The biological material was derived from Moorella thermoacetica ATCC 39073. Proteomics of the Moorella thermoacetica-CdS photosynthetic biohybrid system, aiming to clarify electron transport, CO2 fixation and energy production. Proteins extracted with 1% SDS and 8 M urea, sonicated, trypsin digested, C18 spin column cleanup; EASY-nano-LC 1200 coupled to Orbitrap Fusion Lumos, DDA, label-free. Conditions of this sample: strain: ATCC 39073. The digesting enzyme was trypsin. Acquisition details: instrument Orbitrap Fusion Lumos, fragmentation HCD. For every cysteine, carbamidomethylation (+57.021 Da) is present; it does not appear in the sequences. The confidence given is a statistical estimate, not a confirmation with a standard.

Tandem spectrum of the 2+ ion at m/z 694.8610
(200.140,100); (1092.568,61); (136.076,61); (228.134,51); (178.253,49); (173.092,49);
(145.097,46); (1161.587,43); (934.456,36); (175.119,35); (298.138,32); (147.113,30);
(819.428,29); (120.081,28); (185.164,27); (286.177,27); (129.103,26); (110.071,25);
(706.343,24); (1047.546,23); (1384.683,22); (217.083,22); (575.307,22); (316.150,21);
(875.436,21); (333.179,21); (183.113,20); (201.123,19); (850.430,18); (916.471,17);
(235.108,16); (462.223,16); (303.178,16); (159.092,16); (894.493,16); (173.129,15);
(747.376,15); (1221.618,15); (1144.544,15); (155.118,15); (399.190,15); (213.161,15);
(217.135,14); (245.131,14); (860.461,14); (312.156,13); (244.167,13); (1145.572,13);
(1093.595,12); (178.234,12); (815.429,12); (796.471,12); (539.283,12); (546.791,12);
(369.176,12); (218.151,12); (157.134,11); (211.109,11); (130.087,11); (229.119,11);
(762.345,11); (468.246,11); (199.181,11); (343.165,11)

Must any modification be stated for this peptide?
None.

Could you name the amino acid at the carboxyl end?
Residue: lysine (K).

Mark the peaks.
147.113	y1 +K
333.179	y3 +GE
462.223	y4 +E
575.307	y5 +L
706.343	y6 +M
819.428	y7 +I
934.456	y8 +D
1047.546	y9 +L
1161.587	y10 +N
228.134	b2 +NL
129.103	y1-H2O
130.087	y1-NH3
316.150	y3-NH3
1144.544	y10-NH3
211.109	b2-NH3
200.140	a2
343.165	int(NLD)

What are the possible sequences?
NLNLDIMLEGEK
Estimated confidence: very strong

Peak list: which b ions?
b2.

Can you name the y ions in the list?
y1, y3, y4, y5, y6, y7, y8, y9 and y10.